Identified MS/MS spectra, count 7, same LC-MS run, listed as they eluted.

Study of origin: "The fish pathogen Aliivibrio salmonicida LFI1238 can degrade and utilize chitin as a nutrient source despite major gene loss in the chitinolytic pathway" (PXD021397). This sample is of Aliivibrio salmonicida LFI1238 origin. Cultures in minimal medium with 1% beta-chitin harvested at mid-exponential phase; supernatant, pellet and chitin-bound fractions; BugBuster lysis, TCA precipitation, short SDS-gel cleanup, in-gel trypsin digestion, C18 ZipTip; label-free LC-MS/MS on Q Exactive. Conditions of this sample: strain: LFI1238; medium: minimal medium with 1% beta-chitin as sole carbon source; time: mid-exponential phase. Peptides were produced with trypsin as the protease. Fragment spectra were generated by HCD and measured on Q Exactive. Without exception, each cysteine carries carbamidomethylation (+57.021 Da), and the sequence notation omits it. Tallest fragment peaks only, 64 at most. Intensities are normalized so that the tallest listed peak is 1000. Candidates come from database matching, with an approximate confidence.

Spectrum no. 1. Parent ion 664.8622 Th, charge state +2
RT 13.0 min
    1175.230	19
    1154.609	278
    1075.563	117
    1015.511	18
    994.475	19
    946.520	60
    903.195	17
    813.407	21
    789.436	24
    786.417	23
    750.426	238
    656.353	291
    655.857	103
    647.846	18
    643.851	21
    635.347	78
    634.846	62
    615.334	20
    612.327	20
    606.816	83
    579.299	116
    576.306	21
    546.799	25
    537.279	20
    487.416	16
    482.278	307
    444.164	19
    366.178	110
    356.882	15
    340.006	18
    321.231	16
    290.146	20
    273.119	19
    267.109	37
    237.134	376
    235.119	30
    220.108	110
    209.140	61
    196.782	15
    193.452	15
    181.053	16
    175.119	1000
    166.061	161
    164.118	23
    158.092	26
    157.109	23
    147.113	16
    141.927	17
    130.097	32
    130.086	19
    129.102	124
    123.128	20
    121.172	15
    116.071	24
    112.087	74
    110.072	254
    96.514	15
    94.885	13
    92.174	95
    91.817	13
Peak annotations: y(1) +R at 175.12, y(2) +D at 290.15, y(6) at 750.43, y(8)++ +GR at 482.28, y(9)++ +E at 546.80, y(10)++ +H at 615.33, b(2) +VH at 237.13, b(3) +E at 366.18, b(5) +GR at 579.30, b(7) +PH at 813.41, b(10) +ILD at 1154.61, y(1)-H2O at 157.11, y(1)-NH3 at 158.09, y(2)-NH3 at 273.12, y(8)-NH3 at 946.52, y(9)-NH3 at 1075.56, y(10)-NH3++ at 606.82, a(2) at 209.14, precursor-H2O++ at 655.86, precursor-NH3++ at 656.35, internal PH at 235.12, internal HE at 267.11, immonium H at 110.07, immonium R-NH3 at 112.09
Top hit: VHEGRPHILDR 99%

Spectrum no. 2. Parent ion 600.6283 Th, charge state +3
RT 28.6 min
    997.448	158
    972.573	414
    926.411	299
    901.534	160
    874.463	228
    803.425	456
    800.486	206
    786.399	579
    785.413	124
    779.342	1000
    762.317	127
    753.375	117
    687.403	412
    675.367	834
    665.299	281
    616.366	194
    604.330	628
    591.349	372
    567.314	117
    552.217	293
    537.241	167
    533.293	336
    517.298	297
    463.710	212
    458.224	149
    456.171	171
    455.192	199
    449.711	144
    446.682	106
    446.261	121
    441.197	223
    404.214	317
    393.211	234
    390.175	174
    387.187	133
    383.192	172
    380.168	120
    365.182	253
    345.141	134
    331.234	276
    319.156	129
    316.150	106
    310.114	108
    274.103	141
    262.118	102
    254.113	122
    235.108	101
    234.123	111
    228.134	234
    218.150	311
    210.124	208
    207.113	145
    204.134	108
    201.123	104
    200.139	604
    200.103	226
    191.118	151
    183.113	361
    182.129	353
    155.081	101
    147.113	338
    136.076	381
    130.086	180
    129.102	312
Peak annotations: y(1) +K at 147.11, y(2) +A at 218.15, y(3) +L at 331.23, y(4) +D at 446.26, y(5) +S at 533.29, y(6) +A at 604.33, y(7) +A at 675.37, y(8) +Q at 803.43, y(9) +A at 874.46, b(3) +NQH at 380.17, b(5) +GD at 552.22, b(6) +I at 665.30, b(7) +N at 779.34, b(7)++ at 390.18, b(8) +F at 926.41, b(8)++ at 463.71, b(9) +A at 997.45, y(1)-H2O at 129.10, y(1)-NH3 at 130.09, y(2)-H2O at 200.14, y(2)-NH3 at 201.12, y(8)-H2O at 785.41, y(8)-NH3 at 786.40, y(8)-H2O++ at 393.21, b(7)-NH3 at 762.32, b(8)-NH3++ at 455.19, internal AQ at 200.10, internal NF-CO at 234.12, internal NF at 262.12, internal ASD at 274.10, internal HGD at 310.11, internal SDL at 316.15, internal AASD at 345.14, internal ASDL at 387.19
Top hit: NQHGDINFAQAASDLAK 99%
Probably co-isolated: QVATLAVIGAEK (2+), giving b(2) at 228.13, y(4) at 404.21, y(5) at 517.30, y(6) at 616.37, y(7) at 687.40, y(8) at 800.49, y(9) at 901.53, y(10) at 972.57

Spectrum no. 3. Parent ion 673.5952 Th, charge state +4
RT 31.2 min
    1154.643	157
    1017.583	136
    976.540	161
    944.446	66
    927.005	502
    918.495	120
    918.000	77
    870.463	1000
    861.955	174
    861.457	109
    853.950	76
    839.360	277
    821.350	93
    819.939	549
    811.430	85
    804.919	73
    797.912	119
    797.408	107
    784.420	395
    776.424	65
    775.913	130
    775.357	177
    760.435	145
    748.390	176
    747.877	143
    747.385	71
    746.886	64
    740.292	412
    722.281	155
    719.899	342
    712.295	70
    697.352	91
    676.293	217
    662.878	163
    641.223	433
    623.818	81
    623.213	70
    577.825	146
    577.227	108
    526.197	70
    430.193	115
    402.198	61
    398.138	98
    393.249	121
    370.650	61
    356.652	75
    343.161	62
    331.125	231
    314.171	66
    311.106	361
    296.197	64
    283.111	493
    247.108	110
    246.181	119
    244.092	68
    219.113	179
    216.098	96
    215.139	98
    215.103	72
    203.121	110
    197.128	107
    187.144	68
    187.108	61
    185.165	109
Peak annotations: y(2) +VK at 246.18, y(3) +F at 393.25, y(3)++ at 197.13, y(7) at 760.44, y(9) +TR at 1017.58, y(10) +H at 1154.64, y(10)++ at 577.83, y(12)++ +GL at 662.88, y(13)++ +N at 719.90, y(14)++ +E at 784.42, y(15)++ +A at 819.94, y(16)++ +T at 870.46, y(17)++ +I at 927.01, y(18)++ +V at 976.54, b(2) +M(+15.99)Y at 311.11, b(3) +S at 398.14, b(4) +Q at 526.20, b(5) +D at 641.22, b(6) +V at 740.29, b(7) +V at 839.36, y(14)-NH3++ at 775.91, y(15)-NH3++ at 811.43, y(16)-H2O++ at 861.46, y(16)-NH3++ at 861.96, y(17)-H2O++ at 918.00, y(17)-NH3++ at 918.50, b(2)-CH4SO at 247.11, b(5)-CH4SO at 577.23, b(5)-H2O at 623.21, b(6)-CH4SO at 676.29, b(6)-H2O at 722.28, b(7)-CH4SO at 775.36, b(7)-H2O at 821.35, a(2) at 283.11, a(6) at 712.30, internal DV-CO at 187.11, internal IT-CO at 187.14, internal DV at 215.10, internal IT at 215.14, internal SQ at 216.10, internal QD at 244.09, internal DVV at 314.17, internal SQD at 331.13, internal QDV at 343.16, internal SQDV at 430.19
Top hit: M(+15.99)YSQDVVITAENGLHTRPAAQFVK 99%

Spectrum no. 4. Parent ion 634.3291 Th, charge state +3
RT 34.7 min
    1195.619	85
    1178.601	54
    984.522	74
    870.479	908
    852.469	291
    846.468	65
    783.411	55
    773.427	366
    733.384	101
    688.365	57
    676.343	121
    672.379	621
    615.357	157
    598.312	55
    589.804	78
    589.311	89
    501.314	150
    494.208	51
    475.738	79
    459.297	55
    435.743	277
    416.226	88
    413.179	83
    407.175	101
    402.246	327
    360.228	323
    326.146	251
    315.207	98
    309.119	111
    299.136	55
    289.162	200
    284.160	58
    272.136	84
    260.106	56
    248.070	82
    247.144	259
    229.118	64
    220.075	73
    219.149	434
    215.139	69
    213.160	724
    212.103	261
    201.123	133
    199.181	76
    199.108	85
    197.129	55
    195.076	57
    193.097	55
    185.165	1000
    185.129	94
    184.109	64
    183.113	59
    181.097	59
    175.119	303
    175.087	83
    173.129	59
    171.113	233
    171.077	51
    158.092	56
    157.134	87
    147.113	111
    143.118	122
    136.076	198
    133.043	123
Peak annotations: y(1) +R at 175.12, y(2) +N at 289.16, y(3) +I at 402.25, y(4) +V at 501.31, y(5) +N at 615.36, y(6) +G at 672.38, y(7) +T at 773.43, y(8) +P at 870.48, y(8)++ at 435.74, y(9) +N at 984.52, y(11) +PN at 1195.62, y(11)++ at 598.31, b(2) +LV at 213.16, b(3) +F at 360.23, b(4) +V at 459.30, y(1)-NH3 at 158.09, y(2)-NH3 at 272.14, y(8)-H2O at 852.47, y(11)-NH3 at 1178.60, y(11)-H2O++ at 589.31, y(11)-NH3++ at 589.80, a(2) at 185.17, internal PT-CO at 171.11, internal PT-H2O at 181.10, internal PN-CO at 184.11, internal PT at 199.11, internal PN at 212.10, internal VF-CO at 219.15, internal CS-CO at 220.08, internal VF at 247.14, internal CS at 248.07, internal VC at 260.11, internal SPN at 299.14, internal PNN at 326.15, internal FVC at 407.18, internal SPNN at 413.18, internal FVCS at 494.21, immonium C(cam) at 133.04
Top hit: LVFVCSPNNPTGNVINR 99%

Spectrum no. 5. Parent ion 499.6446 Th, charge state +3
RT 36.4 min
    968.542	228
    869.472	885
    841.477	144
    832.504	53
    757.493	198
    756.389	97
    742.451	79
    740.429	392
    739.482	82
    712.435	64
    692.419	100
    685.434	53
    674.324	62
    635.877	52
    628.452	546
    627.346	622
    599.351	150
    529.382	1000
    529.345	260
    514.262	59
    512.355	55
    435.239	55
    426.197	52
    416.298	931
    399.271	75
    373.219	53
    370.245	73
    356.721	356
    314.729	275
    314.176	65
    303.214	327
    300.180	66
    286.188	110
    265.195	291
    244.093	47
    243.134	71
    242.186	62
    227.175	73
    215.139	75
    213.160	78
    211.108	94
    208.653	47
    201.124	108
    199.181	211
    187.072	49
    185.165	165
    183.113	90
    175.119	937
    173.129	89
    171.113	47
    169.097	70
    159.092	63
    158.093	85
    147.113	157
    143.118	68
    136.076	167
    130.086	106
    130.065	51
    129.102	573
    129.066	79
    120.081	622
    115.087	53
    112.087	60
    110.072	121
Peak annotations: y(1) +R at 175.12, y(2) +K at 303.21, y(3) +L at 416.30, y(3)++ at 208.65, y(4) +L at 529.38, y(4)++ at 265.20, y(5) +V at 628.45, y(5)++ at 314.73, y(6) +E at 757.49, y(10)++ at 635.88, y(11)++ +L at 692.42, b(2) +LL at 227.18, b(5) +RDE at 627.35, b(5)++ at 314.18, b(6) +L at 740.43, b(7) +E at 869.47, b(7)++ at 435.24, b(8) +V at 968.54, y(1)-NH3 at 158.09, y(2)-NH3 at 286.19, y(3)-NH3 at 399.27, y(4)-NH3 at 512.36, y(6)-H2O at 739.48, y(6)-H2O++ at 370.25, a(2) at 199.18, a(5) at 599.35, a(6) at 712.44, a(7) at 841.48, internal VL-CO at 185.17, internal VL at 213.16, internal EL-CO at 215.14, internal LK at 242.19, internal EL at 243.13, internal LRDE at 514.26, immonium R-NH3 at 112.09
Top hit: LLRDELEVLLKR 99%

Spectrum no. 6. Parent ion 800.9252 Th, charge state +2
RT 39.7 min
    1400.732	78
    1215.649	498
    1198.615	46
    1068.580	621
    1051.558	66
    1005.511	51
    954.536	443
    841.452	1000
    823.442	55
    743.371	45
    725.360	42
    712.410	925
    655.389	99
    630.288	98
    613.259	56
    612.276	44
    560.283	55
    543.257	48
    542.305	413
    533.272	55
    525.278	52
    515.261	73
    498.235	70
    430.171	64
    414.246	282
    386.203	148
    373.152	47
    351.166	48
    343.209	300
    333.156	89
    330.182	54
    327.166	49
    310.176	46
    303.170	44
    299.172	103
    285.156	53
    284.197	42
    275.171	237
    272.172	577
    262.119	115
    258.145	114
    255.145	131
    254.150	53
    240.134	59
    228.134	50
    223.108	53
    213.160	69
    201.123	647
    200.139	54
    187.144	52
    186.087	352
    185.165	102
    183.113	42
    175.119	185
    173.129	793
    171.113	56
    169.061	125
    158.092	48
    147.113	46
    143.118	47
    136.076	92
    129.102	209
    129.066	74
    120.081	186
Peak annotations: y(1) +R at 175.12, y(2) +P at 272.17, y(3) +A at 343.21, y(4) +A at 414.25, y(5) +Q at 542.31, y(6) +I at 655.39, y(7) +G at 712.41, y(8) +E at 841.45, y(9) +L at 954.54, y(10) +N at 1068.58, y(11) +F at 1215.65, y(13) +GQ at 1400.73, b(2) +SL at 201.12, b(3) +G at 258.15, b(4) +Q at 386.20, b(5) +F at 533.27, y(1)-NH3 at 158.09, y(2)-NH3 at 255.15, y(5)-NH3 at 525.28, y(8)-H2O at 823.44, y(10)-NH3 at 1051.56, y(11)-NH3 at 1198.62, b(2)-H2O at 183.11, b(3)-H2O at 240.13, b(5)-H2O at 515.26, b(6)-NH3 at 630.29, b(7)-NH3 at 743.37, a(2) at 173.13, internal LG-CO at 143.12, internal LG at 171.11, internal GQ at 186.09, internal NL-CO at 200.14, internal NL at 228.13, internal FN at 262.12, internal LGQ at 299.17, internal GQF at 333.16, immonium F at 120.08
Top hit: SLGQFNLEGIQAAPR 99%

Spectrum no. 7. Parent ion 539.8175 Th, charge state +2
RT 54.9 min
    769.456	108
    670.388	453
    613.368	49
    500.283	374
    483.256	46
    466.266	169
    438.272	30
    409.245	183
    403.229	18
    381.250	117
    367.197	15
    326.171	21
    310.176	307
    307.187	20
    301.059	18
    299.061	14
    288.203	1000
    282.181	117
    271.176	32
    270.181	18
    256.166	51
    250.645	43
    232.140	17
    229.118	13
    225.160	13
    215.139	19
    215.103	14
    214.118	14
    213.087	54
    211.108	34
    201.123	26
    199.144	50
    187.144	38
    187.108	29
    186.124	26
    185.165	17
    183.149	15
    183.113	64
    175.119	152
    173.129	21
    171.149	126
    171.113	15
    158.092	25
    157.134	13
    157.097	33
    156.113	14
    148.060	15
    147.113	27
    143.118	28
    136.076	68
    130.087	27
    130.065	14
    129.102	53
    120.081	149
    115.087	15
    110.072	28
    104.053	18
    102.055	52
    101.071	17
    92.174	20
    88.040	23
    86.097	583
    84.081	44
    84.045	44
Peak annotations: y(1) +R at 175.12, y(2) +I at 288.20, y(3) +D at 403.23, y(4) +P at 500.28, y(5) +L at 613.37, y(5)++ at 307.19, y(6) +G at 670.39, y(7) +V at 769.46, b(2) +(-17.03)-QV at 211.11, b(3) +V at 310.18, b(4) +V at 409.25, b(5) +G at 466.27, y(1)-NH3 at 158.09, y(2)-NH3 at 271.18, y(4)-NH3 at 483.26, a(1) at 84.05, a(2) at 183.11, a(3) at 282.18, a(4) at 381.25, a(5) at 438.27, internal VG-CO at 129.10, internal GL-CO at 143.12, internal VG at 157.10, internal GL at 171.11, internal VV-CO at 171.15, internal VV at 199.14, internal DI-CO at 201.12, internal PD at 213.09, internal DI at 229.12, internal VVG at 256.17, internal VGL at 270.18, internal LPD at 326.17, immonium L/I at 86.10, immonium D at 88.04, immonium Q at 101.07
Top hit: (-17.03)-QVVVGLPDIR 99%